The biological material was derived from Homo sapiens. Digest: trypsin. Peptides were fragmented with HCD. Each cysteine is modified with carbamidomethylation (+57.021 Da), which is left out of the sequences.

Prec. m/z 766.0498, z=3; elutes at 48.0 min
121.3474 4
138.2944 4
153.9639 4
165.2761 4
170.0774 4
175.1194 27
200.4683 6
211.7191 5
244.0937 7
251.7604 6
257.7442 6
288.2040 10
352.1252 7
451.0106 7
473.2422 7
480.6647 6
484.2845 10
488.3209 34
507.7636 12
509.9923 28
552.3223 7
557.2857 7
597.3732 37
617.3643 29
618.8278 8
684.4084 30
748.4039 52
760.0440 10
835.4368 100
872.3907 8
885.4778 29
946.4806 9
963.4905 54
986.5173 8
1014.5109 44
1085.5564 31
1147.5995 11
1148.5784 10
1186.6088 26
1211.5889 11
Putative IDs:
#1 LRDVLSSNEATM[+15.9949]QSMESLLR (confidence 0.99)
Mods: oxidation on M12
Formula: C93H162N28O35S2
Calculated mass: 2295.1199 Da
Share of listed intensity explained: 79%
Backbone bonds with an ion: 14 of 19
Source protein: Myomegalin (PDE4DIP, Q5VU43)
Location: 523-542
Species: Homo sapiens
Measured neutral mass: 2295.128 Da
Order taken from the database: L1-V4, S7-N8, S17-L18
Fragment matches:
y1: 175.1194
y2: 288.2040
y4: 488.3209
y5: 617.3643
y6: 748.4039
y7: 835.4368
y8: 963.4905
y10: 1211.5889
b4: 484.2845
b5: 597.3732
b6: 684.4084
b8: 885.4778
b9: 1014.5109
b9++: 507.7636
b10: 1085.5564
b11: 1186.6088
y8-NH3: 946.4806
y8-H2O++: 473.2422
parent-H2O+++: 760.0440
NE internal: 244.0937